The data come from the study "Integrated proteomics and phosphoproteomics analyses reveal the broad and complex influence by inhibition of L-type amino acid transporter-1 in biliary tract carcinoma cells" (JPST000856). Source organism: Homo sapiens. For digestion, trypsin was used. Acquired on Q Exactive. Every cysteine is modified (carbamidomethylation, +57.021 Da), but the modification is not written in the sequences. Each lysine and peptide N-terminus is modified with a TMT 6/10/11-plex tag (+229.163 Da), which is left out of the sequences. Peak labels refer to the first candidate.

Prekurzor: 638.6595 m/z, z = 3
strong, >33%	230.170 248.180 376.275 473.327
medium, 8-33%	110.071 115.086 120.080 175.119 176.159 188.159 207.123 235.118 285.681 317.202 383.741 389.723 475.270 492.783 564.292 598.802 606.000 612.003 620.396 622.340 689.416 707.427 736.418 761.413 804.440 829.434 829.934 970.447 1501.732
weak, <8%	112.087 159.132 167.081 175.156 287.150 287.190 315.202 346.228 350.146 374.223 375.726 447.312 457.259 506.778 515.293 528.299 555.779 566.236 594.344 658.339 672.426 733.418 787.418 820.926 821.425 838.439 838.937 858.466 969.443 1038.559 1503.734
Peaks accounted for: 110.071 -> immonium H; 112.087 -> immonium R-NH3; 120.080 -> immonium F; 207.123 -> int(PH-CO); 230.170 -> intact tag; 235.118 -> int(PH); 287.190 -> b1; 346.228 -> a2; 350.146 -> int(PHD); 374.223 -> b2; 376.275 -> y1; 389.723 -> b5²⁺; 457.259 -> b3-H2O; 473.327 -> y2; 475.270 -> b3; 506.778 -> b7²⁺; 555.779 -> b8-NH3²⁺; 564.292 -> b8²⁺; 594.344 -> a4; 598.802 -> b9-H3PO4²⁺; 606.000 -> prec-H3PO4³⁺; 620.396 -> y3; 622.340 -> b4; 689.416 -> y4-H3PO4; 761.413 -> b5-NH3; 804.440 -> y5-H3PO4; 858.466 -> b6-NH3; 1038.559 -> y7-H3PO4
Candidate peptides:
* GSTFRPHDS(+79.97)FPK (prob. 0.99)
Modifications: phosphorylation on S9
Molecular formula: C78[13C]8H131N20[15N]2O25P
Bonds covered: 10 of 11
Observed mass: 1912.957 Da